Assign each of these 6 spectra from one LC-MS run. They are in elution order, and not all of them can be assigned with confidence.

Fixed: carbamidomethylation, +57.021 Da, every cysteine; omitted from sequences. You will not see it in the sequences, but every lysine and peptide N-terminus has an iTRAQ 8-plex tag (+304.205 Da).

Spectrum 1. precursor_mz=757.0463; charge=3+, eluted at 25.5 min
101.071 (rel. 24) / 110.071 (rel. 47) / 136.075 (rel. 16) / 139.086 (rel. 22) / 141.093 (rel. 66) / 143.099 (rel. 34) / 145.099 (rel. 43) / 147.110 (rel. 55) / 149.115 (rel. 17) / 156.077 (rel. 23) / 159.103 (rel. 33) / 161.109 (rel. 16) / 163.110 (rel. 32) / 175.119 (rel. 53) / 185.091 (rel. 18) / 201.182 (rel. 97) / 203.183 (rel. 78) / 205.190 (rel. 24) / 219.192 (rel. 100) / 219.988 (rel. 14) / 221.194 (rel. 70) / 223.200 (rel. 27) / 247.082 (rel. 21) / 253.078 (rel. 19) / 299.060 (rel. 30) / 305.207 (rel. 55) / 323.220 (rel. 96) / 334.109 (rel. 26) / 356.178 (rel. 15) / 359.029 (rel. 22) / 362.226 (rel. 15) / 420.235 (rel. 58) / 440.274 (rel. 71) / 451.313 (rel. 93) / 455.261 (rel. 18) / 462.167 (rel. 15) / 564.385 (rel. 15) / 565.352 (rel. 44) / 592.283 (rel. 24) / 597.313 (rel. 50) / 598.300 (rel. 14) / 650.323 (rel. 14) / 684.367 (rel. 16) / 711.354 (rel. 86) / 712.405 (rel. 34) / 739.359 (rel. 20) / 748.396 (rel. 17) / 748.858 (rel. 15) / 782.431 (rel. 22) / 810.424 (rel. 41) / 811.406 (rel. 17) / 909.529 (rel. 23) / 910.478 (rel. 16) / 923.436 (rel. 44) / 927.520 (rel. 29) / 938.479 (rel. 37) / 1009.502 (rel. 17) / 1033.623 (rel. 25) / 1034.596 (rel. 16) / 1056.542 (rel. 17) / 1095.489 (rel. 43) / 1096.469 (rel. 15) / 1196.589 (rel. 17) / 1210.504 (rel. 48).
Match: YENVQAGM(ox)ESQFNK
Probability: 0.99
Ions assigned:
101.071 (rel. 24) Imm-Q / 110.071 (rel. 47) unknown / 136.075 (rel. 16) Imm-Y / 139.086 (rel. 22) unknown / 141.093 (rel. 66) unknown / 143.099 (rel. 34) unknown / 145.099 (rel. 43) unknown / 147.110 (rel. 55) unknown / 149.115 (rel. 17) unknown / 156.077 (rel. 23) unknown / 159.103 (rel. 33) unknown / 161.109 (rel. 16) unknown / 163.110 (rel. 32) unknown / 175.119 (rel. 53) unknown / 185.091 (rel. 18) unknown / 201.182 (rel. 97) unknown / 203.183 (rel. 78) unknown / 205.190 (rel. 24) unknown / 219.192 (rel. 100) unknown / 219.988 (rel. 14) unknown / 221.194 (rel. 70) unknown / 223.200 (rel. 27) unknown / 247.082 (rel. 21) unknown / 253.078 (rel. 19) unknown / 299.060 (rel. 30) unknown / 305.207 (rel. 55) whole tag / 323.220 (rel. 96) unknown / 334.109 (rel. 26) unknown / 356.178 (rel. 15) unknown / 359.029 (rel. 22) unknown / 362.226 (rel. 15) unknown / 420.235 (rel. 58) unknown / 440.274 (rel. 71) a1 / 451.313 (rel. 93) y1 / 455.261 (rel. 18) y5-H2O^2 / 462.167 (rel. 15) unknown / 564.385 (rel. 15) unknown / 565.352 (rel. 44) y2 / 592.283 (rel. 24) unknown / 597.313 (rel. 50) b2 / 598.300 (rel. 14) unknown / 650.323 (rel. 14) unknown / 684.367 (rel. 16) unknown / 711.354 (rel. 86) b3 / 712.405 (rel. 34) unknown / 739.359 (rel. 20) unknown / 748.396 (rel. 17) unknown / 748.858 (rel. 15) unknown / 782.431 (rel. 22) a4 / 810.424 (rel. 41) b4 / 811.406 (rel. 17) unknown / 909.529 (rel. 23) unknown / 910.478 (rel. 16) y5-NH3 / 923.436 (rel. 44) unknown / 927.520 (rel. 29) y5 / 938.479 (rel. 37) b5 / 1009.502 (rel. 17) b6 / 1033.623 (rel. 25) unknown / 1034.596 (rel. 16) unknown / 1056.542 (rel. 17) y6 / 1095.489 (rel. 43) unknown / 1096.469 (rel. 15) unknown / 1196.589 (rel. 17) unknown / 1210.504 (rel. 48) unknown.

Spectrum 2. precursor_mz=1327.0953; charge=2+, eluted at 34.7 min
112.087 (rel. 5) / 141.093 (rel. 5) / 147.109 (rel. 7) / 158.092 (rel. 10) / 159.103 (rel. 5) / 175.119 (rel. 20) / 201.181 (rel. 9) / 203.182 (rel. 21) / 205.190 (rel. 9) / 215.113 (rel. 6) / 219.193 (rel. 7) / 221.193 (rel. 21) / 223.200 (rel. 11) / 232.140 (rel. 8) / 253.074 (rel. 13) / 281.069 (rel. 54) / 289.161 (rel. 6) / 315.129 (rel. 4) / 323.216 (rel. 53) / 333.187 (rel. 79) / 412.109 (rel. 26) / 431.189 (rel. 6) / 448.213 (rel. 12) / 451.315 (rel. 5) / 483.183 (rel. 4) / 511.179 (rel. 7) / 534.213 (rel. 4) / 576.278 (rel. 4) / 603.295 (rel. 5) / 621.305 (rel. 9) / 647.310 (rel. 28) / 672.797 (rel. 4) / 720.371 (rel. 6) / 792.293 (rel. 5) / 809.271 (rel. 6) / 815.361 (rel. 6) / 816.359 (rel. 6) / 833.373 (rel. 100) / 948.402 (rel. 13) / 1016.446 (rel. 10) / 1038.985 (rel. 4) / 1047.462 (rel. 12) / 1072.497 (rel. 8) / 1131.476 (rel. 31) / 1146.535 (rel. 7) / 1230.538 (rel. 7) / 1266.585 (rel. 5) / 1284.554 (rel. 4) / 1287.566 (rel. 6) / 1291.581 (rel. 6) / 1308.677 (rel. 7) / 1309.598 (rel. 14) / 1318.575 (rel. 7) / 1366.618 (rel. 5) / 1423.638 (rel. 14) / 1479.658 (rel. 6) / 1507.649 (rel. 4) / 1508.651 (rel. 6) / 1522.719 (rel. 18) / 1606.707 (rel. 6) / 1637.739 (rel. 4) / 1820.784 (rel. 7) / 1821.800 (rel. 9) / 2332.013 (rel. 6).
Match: CHMVSN(-nh3)DVGGYVVDGEAQDTGR
Probability: 0.70
Other candidates: none of these - 0.30
Ions assigned:
112.087 (rel. 5) Imm-R-NH3 / 141.093 (rel. 5) unknown / 147.109 (rel. 7) unknown / 158.092 (rel. 10) y1-NH3 / 159.103 (rel. 5) unknown / 175.119 (rel. 20) y1 / 201.181 (rel. 9) unknown / 203.182 (rel. 21) unknown / 205.190 (rel. 9) unknown / 215.113 (rel. 6) y2-NH3 / 219.193 (rel. 7) unknown / 221.193 (rel. 21) unknown / 223.200 (rel. 11) unknown / 232.140 (rel. 8) y2 / 253.074 (rel. 13) unknown / 281.069 (rel. 54) unknown / 289.161 (rel. 6) unknown / 315.129 (rel. 4) AQD internal / 323.216 (rel. 53) unknown / 333.187 (rel. 79) y3 / 412.109 (rel. 26) unknown / 431.189 (rel. 6) y4-NH3 / 448.213 (rel. 12) y4 / 451.315 (rel. 5) unknown / 483.183 (rel. 4) unknown / 511.179 (rel. 7) unknown / 534.213 (rel. 4) unknown / 576.278 (rel. 4) y5 / 603.295 (rel. 5) unknown / 621.305 (rel. 9) unknown / 647.310 (rel. 28) y6 / 672.797 (rel. 4) unknown / 720.371 (rel. 6) unknown / 792.293 (rel. 5) unknown / 809.271 (rel. 6) unknown / 815.361 (rel. 6) y8-H2O / 816.359 (rel. 6) y8-NH3 / 833.373 (rel. 100) y8 / 948.402 (rel. 13) y9 / 1016.446 (rel. 10) b6 / 1038.985 (rel. 4) unknown / 1047.462 (rel. 12) y10 / 1072.497 (rel. 8) unknown / 1131.476 (rel. 31) b7 / 1146.535 (rel. 7) y11 / 1230.538 (rel. 7) b8 / 1266.585 (rel. 5) unknown / 1284.554 (rel. 4) unknown / 1287.566 (rel. 6) b9 / 1291.581 (rel. 6) y12-H2O / 1308.677 (rel. 7) unknown / 1309.598 (rel. 14) y12 / 1318.575 (rel. 7) precursor-NH3^2 / 1366.618 (rel. 5) y13 / 1423.638 (rel. 14) y14 / 1479.658 (rel. 6) a11 / 1507.649 (rel. 4) b11 / 1508.651 (rel. 6) b11 M+1 / 1522.719 (rel. 18) y15 / 1606.707 (rel. 6) b12 / 1637.739 (rel. 4) y16 / 1820.784 (rel. 7) unknown / 1821.800 (rel. 9) y18 / 2332.013 (rel. 6) unknown.

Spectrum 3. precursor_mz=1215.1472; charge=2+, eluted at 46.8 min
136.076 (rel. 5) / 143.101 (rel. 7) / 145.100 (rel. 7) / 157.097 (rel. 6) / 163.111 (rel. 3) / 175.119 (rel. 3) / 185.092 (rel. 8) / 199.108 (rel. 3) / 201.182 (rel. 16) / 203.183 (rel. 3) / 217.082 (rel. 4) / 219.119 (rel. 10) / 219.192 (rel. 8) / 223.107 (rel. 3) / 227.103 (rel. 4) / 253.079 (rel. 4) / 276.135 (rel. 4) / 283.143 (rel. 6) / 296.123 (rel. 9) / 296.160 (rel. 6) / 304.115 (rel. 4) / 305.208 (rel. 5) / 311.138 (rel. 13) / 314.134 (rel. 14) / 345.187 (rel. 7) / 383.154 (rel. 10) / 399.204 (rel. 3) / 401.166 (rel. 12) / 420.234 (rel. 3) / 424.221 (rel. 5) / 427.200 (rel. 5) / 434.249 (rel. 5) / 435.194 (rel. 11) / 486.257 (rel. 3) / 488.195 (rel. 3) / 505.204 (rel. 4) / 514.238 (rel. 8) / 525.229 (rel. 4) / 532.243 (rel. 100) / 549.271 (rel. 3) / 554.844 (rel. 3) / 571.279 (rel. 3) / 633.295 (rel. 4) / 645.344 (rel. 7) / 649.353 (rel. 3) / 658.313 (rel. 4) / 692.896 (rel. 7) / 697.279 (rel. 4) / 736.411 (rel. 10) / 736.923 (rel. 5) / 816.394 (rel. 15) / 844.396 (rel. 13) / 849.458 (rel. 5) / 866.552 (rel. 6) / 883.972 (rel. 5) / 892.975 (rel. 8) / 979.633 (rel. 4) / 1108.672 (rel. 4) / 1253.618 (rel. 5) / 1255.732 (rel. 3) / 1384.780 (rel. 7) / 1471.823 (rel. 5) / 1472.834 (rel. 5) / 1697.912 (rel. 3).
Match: EKLEFESPESPSESLL
Probability: 0.90
Ions assigned:
136.076 (rel. 5) unknown / 143.101 (rel. 7) unknown / 145.100 (rel. 7) unknown / 157.097 (rel. 6) unknown / 163.111 (rel. 3) unknown / 175.119 (rel. 3) unknown / 185.092 (rel. 8) unknown / 199.108 (rel. 3) unknown / 201.182 (rel. 16) unknown / 203.183 (rel. 3) unknown / 217.082 (rel. 4) unknown / 219.119 (rel. 10) unknown / 219.192 (rel. 8) unknown / 223.107 (rel. 3) unknown / 227.103 (rel. 4) unknown / 253.079 (rel. 4) unknown / 276.135 (rel. 4) unknown / 283.143 (rel. 6) unknown / 296.123 (rel. 9) unknown / 296.160 (rel. 6) unknown / 304.115 (rel. 4) unknown / 305.208 (rel. 5) whole tag / 311.138 (rel. 13) unknown / 314.134 (rel. 14) unknown / 345.187 (rel. 7) unknown / 383.154 (rel. 10) unknown / 399.204 (rel. 3) unknown / 401.166 (rel. 12) unknown / 420.234 (rel. 3) unknown / 424.221 (rel. 5) unknown / 427.200 (rel. 5) unknown / 434.249 (rel. 5) b1 / 435.194 (rel. 11) unknown / 486.257 (rel. 3) unknown / 488.195 (rel. 3) unknown / 505.204 (rel. 4) unknown / 514.238 (rel. 8) unknown / 525.229 (rel. 4) unknown / 532.243 (rel. 100) unknown / 549.271 (rel. 3) unknown / 554.844 (rel. 3) unknown / 571.279 (rel. 3) unknown / 633.295 (rel. 4) unknown / 645.344 (rel. 7) y6 / 649.353 (rel. 3) unknown / 658.313 (rel. 4) unknown / 692.896 (rel. 7) unknown / 697.279 (rel. 4) unknown / 736.411 (rel. 10) unknown / 736.923 (rel. 5) unknown / 816.394 (rel. 15) unknown / 844.396 (rel. 13) unknown / 849.458 (rel. 5) b9^2 / 866.552 (rel. 6) b2 / 883.972 (rel. 5) b10-H2O^2 / 892.975 (rel. 8) b10^2 / 979.633 (rel. 4) b3 / 1108.672 (rel. 4) b4 / 1253.618 (rel. 5) unknown / 1255.732 (rel. 3) b5 / 1384.780 (rel. 7) b6 / 1471.823 (rel. 5) b7 / 1472.834 (rel. 5) b7 M+1 / 1697.912 (rel. 3) b9.

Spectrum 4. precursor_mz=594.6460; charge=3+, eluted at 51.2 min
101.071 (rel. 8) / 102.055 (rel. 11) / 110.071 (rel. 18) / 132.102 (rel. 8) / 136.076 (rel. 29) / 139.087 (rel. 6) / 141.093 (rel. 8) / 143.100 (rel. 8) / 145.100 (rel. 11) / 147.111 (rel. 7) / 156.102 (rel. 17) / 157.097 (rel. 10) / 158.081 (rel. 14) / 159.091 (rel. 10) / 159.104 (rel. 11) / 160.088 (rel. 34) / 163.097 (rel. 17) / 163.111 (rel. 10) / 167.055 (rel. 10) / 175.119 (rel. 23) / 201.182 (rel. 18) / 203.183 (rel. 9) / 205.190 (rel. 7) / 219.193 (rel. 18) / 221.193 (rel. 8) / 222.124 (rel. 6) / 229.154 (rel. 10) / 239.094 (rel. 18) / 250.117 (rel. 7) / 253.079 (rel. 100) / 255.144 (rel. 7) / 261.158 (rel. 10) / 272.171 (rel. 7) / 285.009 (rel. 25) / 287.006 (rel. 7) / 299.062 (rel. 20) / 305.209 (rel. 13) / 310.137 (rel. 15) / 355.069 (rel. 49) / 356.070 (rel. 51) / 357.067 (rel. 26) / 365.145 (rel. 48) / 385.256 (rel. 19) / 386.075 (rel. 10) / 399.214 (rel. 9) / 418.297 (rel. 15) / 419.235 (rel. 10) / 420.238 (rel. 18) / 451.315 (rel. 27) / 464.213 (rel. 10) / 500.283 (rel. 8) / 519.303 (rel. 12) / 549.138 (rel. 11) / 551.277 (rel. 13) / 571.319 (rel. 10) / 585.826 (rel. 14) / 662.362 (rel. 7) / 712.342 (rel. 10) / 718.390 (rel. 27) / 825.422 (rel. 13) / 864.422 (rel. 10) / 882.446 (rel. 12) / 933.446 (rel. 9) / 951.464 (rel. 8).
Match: DVTEN(deam)SIFADLPR
Probability: 0.98
Ions assigned:
101.071 (rel. 8) unknown / 102.055 (rel. 11) Imm-E / 110.071 (rel. 18) unknown / 132.102 (rel. 8) unknown / 136.076 (rel. 29) unknown / 139.087 (rel. 6) unknown / 141.093 (rel. 8) unknown / 143.100 (rel. 8) unknown / 145.100 (rel. 11) unknown / 147.111 (rel. 7) unknown / 156.102 (rel. 17) unknown / 157.097 (rel. 10) unknown / 158.081 (rel. 14) unknown / 159.091 (rel. 10) unknown / 159.104 (rel. 11) unknown / 160.088 (rel. 34) unknown / 163.097 (rel. 17) unknown / 163.111 (rel. 10) unknown / 167.055 (rel. 10) unknown / 175.119 (rel. 23) y1 / 201.182 (rel. 18) unknown / 203.183 (rel. 9) unknown / 205.190 (rel. 7) unknown / 219.193 (rel. 18) unknown / 221.193 (rel. 8) unknown / 222.124 (rel. 6) unknown / 229.154 (rel. 10) unknown / 239.094 (rel. 18) unknown / 250.117 (rel. 7) unknown / 253.079 (rel. 100) unknown / 255.144 (rel. 7) y2-NH3 / 261.158 (rel. 10) unknown / 272.171 (rel. 7) y2 / 285.009 (rel. 25) unknown / 287.006 (rel. 7) unknown / 299.062 (rel. 20) unknown / 305.209 (rel. 13) unknown / 310.137 (rel. 15) unknown / 355.069 (rel. 49) unknown / 356.070 (rel. 51) unknown / 357.067 (rel. 26) unknown / 365.145 (rel. 48) unknown / 385.256 (rel. 19) y3 / 386.075 (rel. 10) unknown / 399.214 (rel. 9) unknown / 418.297 (rel. 15) unknown / 419.235 (rel. 10) unknown / 420.238 (rel. 18) b1 / 451.315 (rel. 27) unknown / 464.213 (rel. 10) unknown / 500.283 (rel. 8) y4 / 519.303 (rel. 12) b2 / 549.138 (rel. 11) unknown / 551.277 (rel. 13) unknown / 571.319 (rel. 10) y5 / 585.826 (rel. 14) unknown / 662.362 (rel. 7) unknown / 712.342 (rel. 10) unknown / 718.390 (rel. 27) y6 / 825.422 (rel. 13) unknown / 864.422 (rel. 10) b5 / 882.446 (rel. 12) unknown / 933.446 (rel. 9) b6-H2O / 951.464 (rel. 8) b6.

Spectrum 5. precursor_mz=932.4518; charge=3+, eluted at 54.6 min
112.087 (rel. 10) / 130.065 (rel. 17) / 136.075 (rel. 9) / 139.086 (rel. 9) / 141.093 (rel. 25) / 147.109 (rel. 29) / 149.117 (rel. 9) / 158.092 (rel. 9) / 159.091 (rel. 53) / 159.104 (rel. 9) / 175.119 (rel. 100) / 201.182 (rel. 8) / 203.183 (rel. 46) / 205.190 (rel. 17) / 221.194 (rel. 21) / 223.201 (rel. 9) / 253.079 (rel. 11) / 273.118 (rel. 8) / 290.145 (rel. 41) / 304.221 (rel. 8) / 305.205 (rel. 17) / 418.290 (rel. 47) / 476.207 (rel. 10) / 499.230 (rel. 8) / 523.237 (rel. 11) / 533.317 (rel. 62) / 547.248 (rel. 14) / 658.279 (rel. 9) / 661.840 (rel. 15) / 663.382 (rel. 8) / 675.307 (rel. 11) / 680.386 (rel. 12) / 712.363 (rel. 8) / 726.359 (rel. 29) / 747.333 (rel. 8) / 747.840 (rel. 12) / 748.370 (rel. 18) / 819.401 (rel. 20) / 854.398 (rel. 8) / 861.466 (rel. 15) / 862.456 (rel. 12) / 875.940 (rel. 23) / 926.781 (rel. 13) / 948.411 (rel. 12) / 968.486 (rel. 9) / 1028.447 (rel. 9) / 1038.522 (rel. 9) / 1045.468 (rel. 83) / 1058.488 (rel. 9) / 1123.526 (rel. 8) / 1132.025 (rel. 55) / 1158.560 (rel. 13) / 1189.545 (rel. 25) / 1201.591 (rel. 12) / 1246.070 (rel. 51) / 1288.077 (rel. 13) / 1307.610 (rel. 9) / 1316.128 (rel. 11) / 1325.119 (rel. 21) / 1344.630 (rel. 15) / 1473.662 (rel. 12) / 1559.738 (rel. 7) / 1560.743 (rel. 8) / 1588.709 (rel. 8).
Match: GGEAEIMEENEVYAIETFGSTGR at M+2
Probability: 0.55
Other candidates: none of these - 0.45
Ions assigned:
112.087 (rel. 10) Imm-R-NH3 / 130.065 (rel. 17) unknown / 136.075 (rel. 9) Imm-Y / 139.086 (rel. 9) unknown / 141.093 (rel. 25) unknown / 147.109 (rel. 29) unknown / 149.117 (rel. 9) unknown / 158.092 (rel. 9) y1-NH3 / 159.091 (rel. 53) unknown / 159.104 (rel. 9) unknown / 175.119 (rel. 100) y1 / 201.182 (rel. 8) unknown / 203.183 (rel. 46) unknown / 205.190 (rel. 17) unknown / 221.194 (rel. 21) unknown / 223.201 (rel. 9) unknown / 253.079 (rel. 11) unknown / 273.118 (rel. 8) unknown / 290.145 (rel. 41) unknown / 304.221 (rel. 8) unknown / 305.205 (rel. 17) unknown / 418.290 (rel. 47) unknown / 476.207 (rel. 10) unknown / 499.230 (rel. 8) unknown / 523.237 (rel. 11) unknown / 533.317 (rel. 62) unknown / 547.248 (rel. 14) unknown / 658.279 (rel. 9) unknown / 661.840 (rel. 15) unknown / 663.382 (rel. 8) unknown / 675.307 (rel. 11) unknown / 680.386 (rel. 12) unknown / 712.363 (rel. 8) unknown / 726.359 (rel. 29) unknown / 747.333 (rel. 8) unknown / 747.840 (rel. 12) unknown / 748.370 (rel. 18) b5 / 819.401 (rel. 20) unknown / 854.398 (rel. 8) y8 / 861.466 (rel. 15) b6 / 862.456 (rel. 12) unknown / 875.940 (rel. 23) unknown / 926.781 (rel. 13) unknown / 948.411 (rel. 12) unknown / 968.486 (rel. 9) unknown / 1028.447 (rel. 9) unknown / 1038.522 (rel. 9) y10 / 1045.468 (rel. 83) unknown / 1058.488 (rel. 9) unknown / 1123.526 (rel. 8) y20^2 / 1132.025 (rel. 55) unknown / 1158.560 (rel. 13) unknown / 1189.545 (rel. 25) unknown / 1201.591 (rel. 12) y11 / 1246.070 (rel. 51) unknown / 1288.077 (rel. 13) unknown / 1307.610 (rel. 9) unknown / 1316.128 (rel. 11) unknown / 1325.119 (rel. 21) unknown / 1344.630 (rel. 15) unknown / 1473.662 (rel. 12) unknown / 1559.738 (rel. 7) unknown / 1560.743 (rel. 8) unknown / 1588.709 (rel. 8) unknown.

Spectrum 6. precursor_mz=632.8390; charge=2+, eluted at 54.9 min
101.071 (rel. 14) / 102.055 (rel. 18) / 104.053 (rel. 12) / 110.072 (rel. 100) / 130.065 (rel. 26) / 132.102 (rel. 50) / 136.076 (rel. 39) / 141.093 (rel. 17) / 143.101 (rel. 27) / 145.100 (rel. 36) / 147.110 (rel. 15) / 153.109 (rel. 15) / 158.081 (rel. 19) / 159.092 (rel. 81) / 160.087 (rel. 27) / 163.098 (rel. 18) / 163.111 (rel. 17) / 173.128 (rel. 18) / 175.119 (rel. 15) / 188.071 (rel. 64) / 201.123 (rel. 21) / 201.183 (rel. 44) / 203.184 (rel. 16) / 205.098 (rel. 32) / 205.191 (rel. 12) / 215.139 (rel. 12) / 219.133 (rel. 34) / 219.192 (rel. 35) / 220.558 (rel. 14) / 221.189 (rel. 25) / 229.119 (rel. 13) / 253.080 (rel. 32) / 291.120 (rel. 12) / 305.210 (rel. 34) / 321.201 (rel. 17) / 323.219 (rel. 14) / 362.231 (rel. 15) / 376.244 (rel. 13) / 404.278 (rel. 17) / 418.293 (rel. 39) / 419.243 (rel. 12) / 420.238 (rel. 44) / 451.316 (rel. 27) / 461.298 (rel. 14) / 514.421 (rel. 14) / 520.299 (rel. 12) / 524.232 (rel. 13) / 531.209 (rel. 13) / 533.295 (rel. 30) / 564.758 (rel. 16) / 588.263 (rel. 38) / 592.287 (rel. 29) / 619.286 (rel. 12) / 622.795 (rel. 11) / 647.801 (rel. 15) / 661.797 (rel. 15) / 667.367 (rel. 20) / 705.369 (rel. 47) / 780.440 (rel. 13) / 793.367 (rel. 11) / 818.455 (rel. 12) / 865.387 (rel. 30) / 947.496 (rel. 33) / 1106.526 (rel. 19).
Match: GVEDIELW
Probability: 0.75
Other candidates: none of these - 0.25
Ions assigned:
101.071 (rel. 14) unknown / 102.055 (rel. 18) Imm-E / 104.053 (rel. 12) unknown / 110.072 (rel. 100) unknown / 130.065 (rel. 26) unknown / 132.102 (rel. 50) unknown / 136.076 (rel. 39) unknown / 141.093 (rel. 17) unknown / 143.101 (rel. 27) unknown / 145.100 (rel. 36) unknown / 147.110 (rel. 15) unknown / 153.109 (rel. 15) unknown / 158.081 (rel. 19) unknown / 159.092 (rel. 81) Imm-W / 160.087 (rel. 27) unknown / 163.098 (rel. 18) unknown / 163.111 (rel. 17) unknown / 173.128 (rel. 18) unknown / 175.119 (rel. 15) unknown / 188.071 (rel. 64) unknown / 201.123 (rel. 21) unknown / 201.183 (rel. 44) unknown / 203.184 (rel. 16) unknown / 205.098 (rel. 32) y1 / 205.191 (rel. 12) unknown / 215.139 (rel. 12) unknown / 219.133 (rel. 34) unknown / 219.192 (rel. 35) unknown / 220.558 (rel. 14) unknown / 221.189 (rel. 25) unknown / 229.119 (rel. 13) unknown / 253.080 (rel. 32) unknown / 291.120 (rel. 12) unknown / 305.210 (rel. 34) whole tag / 321.201 (rel. 17) unknown / 323.219 (rel. 14) unknown / 362.231 (rel. 15) b1 / 376.244 (rel. 13) unknown / 404.278 (rel. 17) unknown / 418.293 (rel. 39) unknown / 419.243 (rel. 12) unknown / 420.238 (rel. 44) unknown / 451.316 (rel. 27) unknown / 461.298 (rel. 14) b2 / 514.421 (rel. 14) unknown / 520.299 (rel. 12) unknown / 524.232 (rel. 13) unknown / 531.209 (rel. 13) unknown / 533.295 (rel. 30) unknown / 564.758 (rel. 16) unknown / 588.263 (rel. 38) unknown / 592.287 (rel. 29) unknown / 619.286 (rel. 12) unknown / 622.795 (rel. 11) unknown / 647.801 (rel. 15) unknown / 661.797 (rel. 15) unknown / 667.367 (rel. 20) unknown / 705.369 (rel. 47) b4 / 780.440 (rel. 13) unknown / 793.367 (rel. 11) unknown / 818.455 (rel. 12) b5 / 865.387 (rel. 30) unknown / 947.496 (rel. 33) b6 / 1106.526 (rel. 19) unknown.

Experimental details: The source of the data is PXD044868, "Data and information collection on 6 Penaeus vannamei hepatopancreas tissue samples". Sample species: Penaeus vannamei. Experimental condition: material: hepatopancreas; treatment: white spot syndrome virus infection; time: 12 h post infection. The protein sample was treated with trypsin for digestion. The data come from Q Exactive HF.